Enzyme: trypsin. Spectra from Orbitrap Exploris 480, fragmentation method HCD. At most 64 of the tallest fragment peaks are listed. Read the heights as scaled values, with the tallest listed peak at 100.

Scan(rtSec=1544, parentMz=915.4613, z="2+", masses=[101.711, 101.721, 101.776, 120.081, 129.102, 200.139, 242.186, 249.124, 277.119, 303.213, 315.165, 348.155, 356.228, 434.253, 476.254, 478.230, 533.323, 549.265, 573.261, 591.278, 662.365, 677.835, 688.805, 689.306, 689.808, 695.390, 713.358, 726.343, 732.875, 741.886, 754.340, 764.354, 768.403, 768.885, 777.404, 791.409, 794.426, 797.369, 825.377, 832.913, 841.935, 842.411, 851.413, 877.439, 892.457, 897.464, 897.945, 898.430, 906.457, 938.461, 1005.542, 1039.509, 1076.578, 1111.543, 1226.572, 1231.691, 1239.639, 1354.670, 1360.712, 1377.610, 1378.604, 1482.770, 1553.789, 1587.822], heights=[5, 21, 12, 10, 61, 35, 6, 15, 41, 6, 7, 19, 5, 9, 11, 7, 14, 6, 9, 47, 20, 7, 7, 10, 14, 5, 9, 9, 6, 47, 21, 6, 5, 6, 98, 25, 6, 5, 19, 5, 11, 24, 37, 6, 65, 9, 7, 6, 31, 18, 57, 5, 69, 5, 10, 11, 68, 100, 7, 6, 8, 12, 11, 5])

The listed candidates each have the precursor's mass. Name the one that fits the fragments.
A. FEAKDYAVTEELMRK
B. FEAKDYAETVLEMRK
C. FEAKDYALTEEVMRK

The answer is FEAKDYALTEEVMRK, option C. b and y ion matches: 21 for A, 20 for B and 25 for C.

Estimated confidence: firm, 99%
Fragment annotation: y2 +RK (303.213), y3 +M (434.253), y4 +V (533.323), y5 +E (662.365), y6 +E (791.409), y7 +T (892.457), y8 +L (1005.542), y9 +A (1076.578), y10 +Y (1239.639), y11 +D (1354.670), y11^2 (677.835), y12 +K (1482.770), y12^2 (741.886), y13 +A (1553.789), y13^2 (777.404), b2 +FE (277.119), b3 +A (348.155), b4 +K (476.254), b5 +D (591.278), b6 +Y (754.340), b7 +A (825.377), b8 +L (938.461), b9 +T (1039.509), b13^2 (764.354), b14^2 +R (842.411), y1-H2O (129.102), y12-H2O^2 (732.875), y13-H2O^2 (768.403), y13-NH3^2 (768.885), y14-H2O^2 (832.913), b5-H2O (573.261), a2 (249.124), a6 (726.343), parent-H2O^2 (906.457), int. AK (200.139), int. AKD (315.165), int. AKDY (478.230), imm. F (120.081)